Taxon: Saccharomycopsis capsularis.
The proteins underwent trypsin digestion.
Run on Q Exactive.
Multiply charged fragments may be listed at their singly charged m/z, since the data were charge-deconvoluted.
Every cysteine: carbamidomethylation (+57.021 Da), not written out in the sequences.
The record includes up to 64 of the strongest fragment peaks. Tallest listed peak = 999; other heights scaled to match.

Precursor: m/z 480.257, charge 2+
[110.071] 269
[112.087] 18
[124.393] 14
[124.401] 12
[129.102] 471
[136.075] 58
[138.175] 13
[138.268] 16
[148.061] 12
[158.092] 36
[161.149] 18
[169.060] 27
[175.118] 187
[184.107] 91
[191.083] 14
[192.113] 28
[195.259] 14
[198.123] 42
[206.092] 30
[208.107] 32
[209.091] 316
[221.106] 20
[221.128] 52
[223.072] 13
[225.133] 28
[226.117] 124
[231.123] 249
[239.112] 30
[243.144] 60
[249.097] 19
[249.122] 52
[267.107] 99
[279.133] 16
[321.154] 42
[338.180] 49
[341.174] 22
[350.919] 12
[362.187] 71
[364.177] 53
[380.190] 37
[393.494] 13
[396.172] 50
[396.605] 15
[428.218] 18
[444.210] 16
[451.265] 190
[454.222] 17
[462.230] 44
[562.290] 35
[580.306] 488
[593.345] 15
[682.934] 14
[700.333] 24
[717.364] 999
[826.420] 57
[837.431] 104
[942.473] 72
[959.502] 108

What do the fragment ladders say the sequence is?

For precursor m/z 480.257 and charge 2+: neutral mass 958.499 Da.

y series read C-terminus first; origin at water plus a proton (19.018):
y1 175.118: +156.100 = R
y2 338.180: +163.062 = Y
y3 451.265: +113.085 = L/I
y4 580.306: +129.041 = E
y5 717.364: +137.058 = H
Step from the final y ion to the whole peptide (MH+): 242.14 = a gap that may be E + L/I, or K + N (this step gives no order)

Together the steps give [242.14]HELYR, with each open stretch written as its mass. Each L may be isoleucine.

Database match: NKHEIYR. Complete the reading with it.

Gap 242.14 -> NK (242.138)
Total: 958.498 Da calculated, 958.499 Da from the precursor.

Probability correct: 0.99
Fragment annotation:
175.12	y1+
338.18	y2+
451.27	y3+
580.31	y4+
717.36	y5+
243.14	b2+
158.09	y1-NH3+
321.15	y2-NH3+
562.29	y4-H2O+
700.33	y5-NH3+
225.13	b2-H2O+
226.12	b2-NH3+
959.50	parent+
239.11	HE-CO internal
249.10	HE-H2O internal
267.11	HE internal
380.19	HEI internal
110.07	immonium H
112.09	immonium R-NH3
136.08	immonium Y